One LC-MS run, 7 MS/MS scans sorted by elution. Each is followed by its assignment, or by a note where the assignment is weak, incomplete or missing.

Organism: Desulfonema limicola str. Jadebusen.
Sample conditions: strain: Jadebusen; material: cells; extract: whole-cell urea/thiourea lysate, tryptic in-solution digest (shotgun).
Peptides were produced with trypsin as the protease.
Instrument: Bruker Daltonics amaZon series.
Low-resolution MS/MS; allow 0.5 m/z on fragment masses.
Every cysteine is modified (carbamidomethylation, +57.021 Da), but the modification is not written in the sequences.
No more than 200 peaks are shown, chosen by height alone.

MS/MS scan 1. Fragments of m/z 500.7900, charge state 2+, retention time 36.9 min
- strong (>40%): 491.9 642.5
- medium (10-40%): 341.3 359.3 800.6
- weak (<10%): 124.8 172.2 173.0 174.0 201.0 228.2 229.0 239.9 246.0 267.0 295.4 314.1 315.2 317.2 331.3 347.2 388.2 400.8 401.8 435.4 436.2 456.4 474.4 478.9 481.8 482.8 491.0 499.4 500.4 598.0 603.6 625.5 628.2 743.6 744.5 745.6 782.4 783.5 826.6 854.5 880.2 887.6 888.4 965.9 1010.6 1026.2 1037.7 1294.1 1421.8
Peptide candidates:
1) ISGTPPTTVK, probability 95%
Fragment matches:
- b2, 201.0
- y2-H2O, 228.2
- b4-H2O, 341.3
- b4, 359.3
- y9-H2O^2+, 435.4
- p-H2O^2+, 491.9
- y6, 642.5
- y8, 800.6
- y9, 887.6
- y9 M+1, 888.4

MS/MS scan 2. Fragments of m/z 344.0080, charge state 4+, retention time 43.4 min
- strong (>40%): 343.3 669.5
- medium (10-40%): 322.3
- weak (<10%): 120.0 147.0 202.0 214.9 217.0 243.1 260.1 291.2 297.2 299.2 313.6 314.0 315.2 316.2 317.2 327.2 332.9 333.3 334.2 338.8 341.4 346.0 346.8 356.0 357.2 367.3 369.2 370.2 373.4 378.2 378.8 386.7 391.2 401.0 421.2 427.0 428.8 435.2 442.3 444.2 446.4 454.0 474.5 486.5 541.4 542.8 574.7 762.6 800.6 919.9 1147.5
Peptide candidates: unassigned

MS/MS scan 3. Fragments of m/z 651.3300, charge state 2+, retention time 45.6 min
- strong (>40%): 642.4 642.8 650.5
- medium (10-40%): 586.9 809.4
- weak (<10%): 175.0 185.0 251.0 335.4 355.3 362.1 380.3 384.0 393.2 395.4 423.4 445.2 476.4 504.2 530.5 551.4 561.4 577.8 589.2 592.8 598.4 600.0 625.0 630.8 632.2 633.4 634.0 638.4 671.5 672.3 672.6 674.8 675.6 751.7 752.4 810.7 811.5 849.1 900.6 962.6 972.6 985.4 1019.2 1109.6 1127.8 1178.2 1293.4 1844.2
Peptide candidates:
1) EIHLGNSGTSMR, probability 95%
Fragment matches:
- b3-H2O, 362.1
- b3, 380.3
- y3, 393.2
- y10^2+, 530.5
- y5, 551.4
- y11^2+, 586.9
- y6, 638.4
- p-H2O^2+, 642.4
- y7, 752.4
- y8, 809.4
- b11-H2O, 1109.6

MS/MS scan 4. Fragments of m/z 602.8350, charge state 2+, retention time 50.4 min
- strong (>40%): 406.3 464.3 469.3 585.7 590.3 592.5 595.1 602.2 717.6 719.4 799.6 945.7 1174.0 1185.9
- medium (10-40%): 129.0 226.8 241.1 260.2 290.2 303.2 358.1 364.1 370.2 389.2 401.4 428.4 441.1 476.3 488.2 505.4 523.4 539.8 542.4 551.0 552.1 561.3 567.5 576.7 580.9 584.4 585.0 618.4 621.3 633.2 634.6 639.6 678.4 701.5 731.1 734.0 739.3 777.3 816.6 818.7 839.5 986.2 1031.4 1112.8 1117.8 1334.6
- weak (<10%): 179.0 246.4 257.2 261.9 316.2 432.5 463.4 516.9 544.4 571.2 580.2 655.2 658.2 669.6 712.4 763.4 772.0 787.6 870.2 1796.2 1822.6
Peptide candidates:
1) MKEVVIVSGSR, probability 95%
Fragment matches:
- b2, 260.2
- b3, 389.2
- y4, 406.3
- b4, 488.2
- y5, 505.4
- y6, 618.4
- y7, 717.6
- b7, 799.6
- y8, 816.6
- y9, 945.7

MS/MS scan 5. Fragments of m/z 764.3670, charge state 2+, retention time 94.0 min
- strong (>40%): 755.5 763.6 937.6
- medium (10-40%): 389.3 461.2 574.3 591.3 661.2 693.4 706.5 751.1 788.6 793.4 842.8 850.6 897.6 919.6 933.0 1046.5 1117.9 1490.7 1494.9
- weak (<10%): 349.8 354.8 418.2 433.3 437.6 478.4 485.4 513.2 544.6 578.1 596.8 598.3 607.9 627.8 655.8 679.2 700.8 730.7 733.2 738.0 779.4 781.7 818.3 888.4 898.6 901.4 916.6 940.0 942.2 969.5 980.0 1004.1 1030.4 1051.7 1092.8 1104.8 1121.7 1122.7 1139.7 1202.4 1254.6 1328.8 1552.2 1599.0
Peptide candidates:
1) QADYISGSFGLNQK, probability 99%
Fragment matches:
- y3, 389.3
- b4-NH3, 461.2
- b4, 478.4
- y4-NH3, 485.4
- b5-NH3, 574.3
- b5, 591.3
- y11-H2O^2+, 598.3
- b6-NH3, 661.2
- y6, 706.5
- p-H2O^2+, 755.5
- y7, 793.4
- y8, 850.6
- y9-H2O, 919.6
- y9, 937.6
- b9, 969.5
- b11-H2O, 1121.7
- b11-NH3, 1122.7
- b11, 1139.7
- y12, 1328.8

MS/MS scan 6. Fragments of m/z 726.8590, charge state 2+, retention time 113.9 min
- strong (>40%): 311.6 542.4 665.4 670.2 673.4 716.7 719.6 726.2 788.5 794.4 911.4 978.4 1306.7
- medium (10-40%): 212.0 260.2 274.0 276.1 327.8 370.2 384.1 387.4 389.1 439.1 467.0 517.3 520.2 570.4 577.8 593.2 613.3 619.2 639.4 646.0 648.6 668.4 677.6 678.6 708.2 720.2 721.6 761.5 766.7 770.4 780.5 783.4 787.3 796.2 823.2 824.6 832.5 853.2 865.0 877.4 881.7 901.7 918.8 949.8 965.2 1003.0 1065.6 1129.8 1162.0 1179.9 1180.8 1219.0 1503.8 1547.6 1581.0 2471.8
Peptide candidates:
1) ICDYLDMPIGGAK, probability 98%
Fragment matches:
- b2, 274.0
- b3, 389.1
- y6, 542.4
- b5, 665.4
- y12^2+, 670.2
- y7, 673.4
- b6, 780.5
- y8, 788.5
- y9, 901.7
- b7, 911.4
- y11, 1179.9
- b12, 1306.7

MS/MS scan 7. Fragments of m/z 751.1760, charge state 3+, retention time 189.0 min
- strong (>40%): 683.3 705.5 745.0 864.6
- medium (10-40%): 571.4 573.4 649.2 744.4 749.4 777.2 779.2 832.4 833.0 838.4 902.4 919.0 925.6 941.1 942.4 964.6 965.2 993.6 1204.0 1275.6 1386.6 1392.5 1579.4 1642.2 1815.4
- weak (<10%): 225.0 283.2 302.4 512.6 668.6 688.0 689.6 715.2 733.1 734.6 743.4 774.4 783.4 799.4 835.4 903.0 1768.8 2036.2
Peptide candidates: not identified